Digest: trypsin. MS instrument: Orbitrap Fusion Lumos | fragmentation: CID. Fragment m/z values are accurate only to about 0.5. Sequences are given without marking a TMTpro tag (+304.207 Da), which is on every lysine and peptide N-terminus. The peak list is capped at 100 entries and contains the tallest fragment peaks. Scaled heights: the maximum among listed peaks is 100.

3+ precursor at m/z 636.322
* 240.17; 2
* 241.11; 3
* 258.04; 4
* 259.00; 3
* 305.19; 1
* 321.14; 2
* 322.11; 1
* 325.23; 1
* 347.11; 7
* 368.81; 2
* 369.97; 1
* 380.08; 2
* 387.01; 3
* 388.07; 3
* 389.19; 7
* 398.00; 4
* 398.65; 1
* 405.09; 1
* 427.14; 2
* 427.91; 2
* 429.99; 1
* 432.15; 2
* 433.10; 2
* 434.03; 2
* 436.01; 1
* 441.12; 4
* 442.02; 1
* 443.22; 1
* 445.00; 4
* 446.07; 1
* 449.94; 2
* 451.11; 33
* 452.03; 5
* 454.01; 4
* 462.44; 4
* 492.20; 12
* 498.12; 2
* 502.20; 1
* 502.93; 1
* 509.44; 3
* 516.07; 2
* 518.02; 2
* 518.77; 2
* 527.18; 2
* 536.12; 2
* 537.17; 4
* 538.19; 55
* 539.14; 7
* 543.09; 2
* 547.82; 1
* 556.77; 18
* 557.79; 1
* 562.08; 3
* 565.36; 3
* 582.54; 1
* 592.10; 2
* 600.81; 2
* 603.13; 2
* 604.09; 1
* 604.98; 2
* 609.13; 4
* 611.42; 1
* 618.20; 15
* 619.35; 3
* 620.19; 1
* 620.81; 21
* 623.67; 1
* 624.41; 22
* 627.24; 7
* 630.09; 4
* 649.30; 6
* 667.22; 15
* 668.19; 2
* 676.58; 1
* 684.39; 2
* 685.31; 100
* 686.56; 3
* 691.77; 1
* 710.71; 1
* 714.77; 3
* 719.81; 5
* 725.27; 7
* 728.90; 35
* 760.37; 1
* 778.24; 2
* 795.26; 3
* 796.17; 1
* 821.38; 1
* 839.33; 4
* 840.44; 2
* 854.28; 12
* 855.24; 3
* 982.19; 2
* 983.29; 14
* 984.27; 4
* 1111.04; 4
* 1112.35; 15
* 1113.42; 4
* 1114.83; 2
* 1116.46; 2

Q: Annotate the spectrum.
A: y1 451.11 | y1 iso1 452.03 | b5^2 492.20 | y2 538.19 | y2 iso1 539.14 | b6^2 556.77 | b2 562.08 | b7^2 620.81 | y3-H2O 649.30 | y3 667.22 | y3 iso1 668.19 | b8^2 685.31 | b3 725.27 | b9^2 728.90 | y4 795.26 | y4 iso1 796.17 | b4 854.28 | b4 iso1 855.24 | b5 983.29 | b5 iso1 984.27 | b6 1112.35 | b6 iso1 1113.42

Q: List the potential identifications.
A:
1) EQYEEEQESK, probability 0.99

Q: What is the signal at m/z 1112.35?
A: It is b6 at m/z 1112.35: the first 6 residues (EQYEEE), charge 1+.